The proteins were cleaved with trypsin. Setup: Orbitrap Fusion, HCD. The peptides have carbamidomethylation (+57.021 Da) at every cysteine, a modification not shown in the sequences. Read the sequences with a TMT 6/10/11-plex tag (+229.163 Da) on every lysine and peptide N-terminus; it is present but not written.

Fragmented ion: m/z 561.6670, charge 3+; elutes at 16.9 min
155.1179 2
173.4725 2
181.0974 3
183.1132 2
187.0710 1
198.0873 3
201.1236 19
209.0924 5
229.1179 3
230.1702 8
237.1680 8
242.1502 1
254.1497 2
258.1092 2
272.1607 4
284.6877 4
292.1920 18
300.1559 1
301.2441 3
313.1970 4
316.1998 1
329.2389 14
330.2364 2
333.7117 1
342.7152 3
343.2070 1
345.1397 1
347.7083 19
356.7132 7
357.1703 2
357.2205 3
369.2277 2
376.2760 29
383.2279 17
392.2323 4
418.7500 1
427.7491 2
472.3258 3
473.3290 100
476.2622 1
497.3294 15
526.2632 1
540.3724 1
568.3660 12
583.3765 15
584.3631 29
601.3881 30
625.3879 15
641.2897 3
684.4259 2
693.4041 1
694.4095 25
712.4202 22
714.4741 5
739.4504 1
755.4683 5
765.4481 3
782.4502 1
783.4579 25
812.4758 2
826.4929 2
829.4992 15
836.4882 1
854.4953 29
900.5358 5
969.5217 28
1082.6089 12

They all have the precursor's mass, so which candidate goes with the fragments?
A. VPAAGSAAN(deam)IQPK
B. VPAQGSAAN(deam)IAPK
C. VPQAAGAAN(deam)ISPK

A - VPAAGSAAN(deam)IQPK. Count of matched b and y ions: 16 for A, 6 for B and 5 for C.

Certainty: 99%
Peaks accounted for: 187.0710 (int(AN(deam))), 201.1236 (int(N(deam)I-CO)), 229.1179 (int(N(deam)I)), 230.1702 (intact tag), 237.1680 (y2^2+), 242.1502 (int(IQ)), 258.1092 (int(AAN(deam))), 300.1559 (int(AN(deam)I)), 301.2441 (a1), 329.2389 (b1), 345.1397 (int(SAAN(deam))), 376.2760 (y1), 473.3290 (y2), 497.3294 (b3), 540.3724 (a4), 568.3660 (b4), 583.3765 (y3-H2O), 584.3631 (y3-NH3), 601.3881 (y3), 625.3879 (b5), 684.4259 (a6), 694.4095 (b6-H2O), 712.4202 (b6), 714.4741 (y4), 765.4481 (b7-H2O), 783.4579 (b7), 812.4758 (y5-NH3), 829.4992 (y5), 836.4882 (b8-H2O), 854.4953 (b8), 900.5358 (y6), 969.5217 (b9), 1082.6089 (b10)